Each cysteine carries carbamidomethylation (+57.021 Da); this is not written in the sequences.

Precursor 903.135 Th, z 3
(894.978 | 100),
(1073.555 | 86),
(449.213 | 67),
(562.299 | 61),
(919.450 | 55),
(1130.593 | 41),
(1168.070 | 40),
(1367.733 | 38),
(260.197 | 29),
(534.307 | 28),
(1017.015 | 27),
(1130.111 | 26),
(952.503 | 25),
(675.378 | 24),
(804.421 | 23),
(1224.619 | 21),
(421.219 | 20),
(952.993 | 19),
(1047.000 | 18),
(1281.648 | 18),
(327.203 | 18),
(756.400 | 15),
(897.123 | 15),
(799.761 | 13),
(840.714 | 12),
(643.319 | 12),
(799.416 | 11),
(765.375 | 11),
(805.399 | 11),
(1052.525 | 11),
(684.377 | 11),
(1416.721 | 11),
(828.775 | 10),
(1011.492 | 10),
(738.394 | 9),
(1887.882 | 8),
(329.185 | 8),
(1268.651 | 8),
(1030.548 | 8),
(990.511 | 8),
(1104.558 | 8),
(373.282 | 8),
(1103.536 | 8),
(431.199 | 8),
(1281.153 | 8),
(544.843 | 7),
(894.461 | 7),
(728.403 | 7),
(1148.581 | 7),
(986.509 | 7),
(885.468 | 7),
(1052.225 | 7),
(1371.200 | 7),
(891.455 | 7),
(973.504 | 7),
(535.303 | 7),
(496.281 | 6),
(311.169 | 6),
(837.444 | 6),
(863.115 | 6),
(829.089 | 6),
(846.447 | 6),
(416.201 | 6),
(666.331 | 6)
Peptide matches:
- [Gln->pyro-Glu]-QLSHILEDPEASSNDRFVALELLK | confident, 99%
Elemental formula: C120H191N31O40
Intensity explained: 68%
Bonds covered: 14 of 23
Measured neutral mass: 2706.383 Da
Assignments:
260.20: y2
329.19: b6-H2O(2+)
373.28: y3
421.22: a4
431.20: b4-H2O
449.21: b4
534.31: a5
544.84: y9(2+)
562.30: b5
643.32: b12-H2O(2+)
675.38: b6
799.42: y21(3+)
804.42: b7
837.44: y15-H2O(2+)
846.45: y15(2+)
891.46: a8
894.98: y16(2+)
897.12: precursor-H2O(3+)
919.45: b8
952.50: y17(2+)
1011.49: b18(2+)
1017.02: y18(2+)
1047.00: b19(2+)
1073.56: y19(2+)
1103.54: b20(2+)
1130.11: y20(2+)
1168.07: b21(2+)
1224.62: b22(2+)
1281.15: b23(2+)
1281.65: b23(2+) M+1

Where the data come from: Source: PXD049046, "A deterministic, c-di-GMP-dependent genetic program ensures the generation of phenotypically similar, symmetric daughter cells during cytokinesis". The specimen is from Myxococcus xanthus. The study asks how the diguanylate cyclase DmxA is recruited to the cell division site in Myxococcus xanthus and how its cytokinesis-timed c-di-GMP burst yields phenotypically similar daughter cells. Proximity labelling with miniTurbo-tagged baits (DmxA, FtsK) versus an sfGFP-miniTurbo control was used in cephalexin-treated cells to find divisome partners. Conditions of this sample: material: cells; treatment: biotin 100 µM and cephalexin 35 µg/ml; time: 4 h; medium: 1% CTT liquid medium; extract: streptavidin enrichment of biotinylated proteins, on-bead tryptic digest. The digestion used trypsin. The fragmentation method was HCD, and the measurements were made on Orbitrap Exploris 480.